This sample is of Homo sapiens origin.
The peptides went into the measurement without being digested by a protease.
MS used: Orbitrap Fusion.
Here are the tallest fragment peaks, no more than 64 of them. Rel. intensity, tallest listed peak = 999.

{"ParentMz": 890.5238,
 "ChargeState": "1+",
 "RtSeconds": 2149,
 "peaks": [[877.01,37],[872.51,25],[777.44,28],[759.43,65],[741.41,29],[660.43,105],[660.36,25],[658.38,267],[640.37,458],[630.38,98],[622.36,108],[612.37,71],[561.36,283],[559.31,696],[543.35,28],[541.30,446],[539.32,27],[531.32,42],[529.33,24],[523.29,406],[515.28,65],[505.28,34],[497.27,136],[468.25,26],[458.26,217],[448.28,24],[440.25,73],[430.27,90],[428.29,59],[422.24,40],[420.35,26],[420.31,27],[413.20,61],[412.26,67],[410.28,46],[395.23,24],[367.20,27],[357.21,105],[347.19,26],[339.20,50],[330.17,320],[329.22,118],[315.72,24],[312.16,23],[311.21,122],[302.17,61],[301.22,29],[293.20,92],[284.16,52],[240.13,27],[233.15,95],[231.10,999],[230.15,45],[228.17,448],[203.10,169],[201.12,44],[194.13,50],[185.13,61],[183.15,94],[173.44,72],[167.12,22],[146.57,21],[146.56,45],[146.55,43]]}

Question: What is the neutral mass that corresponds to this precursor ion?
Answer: Neutral mass = 1 × (m/z − 1.00728) = 889.517 Da.

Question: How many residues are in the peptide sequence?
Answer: 8 residues long.

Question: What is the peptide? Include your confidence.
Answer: {"TEVKTVTI": "99%"}

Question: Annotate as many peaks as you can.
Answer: y2 (233.15); y5 (561.36); y6 (660.43); b2 (231.10); b3 (330.17); b4 (458.26); b5 (559.31); b6 (658.38); b7 (759.43); y5-H2O (543.35); b4-H2O (440.25); b5-H2O (541.30); b6-H2O (640.37); b7-H2O (741.41); a2 (203.10); a3 (302.17); a4 (430.27); a5 (531.32); a6 (630.38); parent-H2O (872.51); int. TV (201.12); int. VK (228.17); int. KT (230.15); int. VKT-H2O (311.21); int. VKT (329.22); int. EVK-H2O (339.20); int. EVK (357.21); int. VKTV (428.29)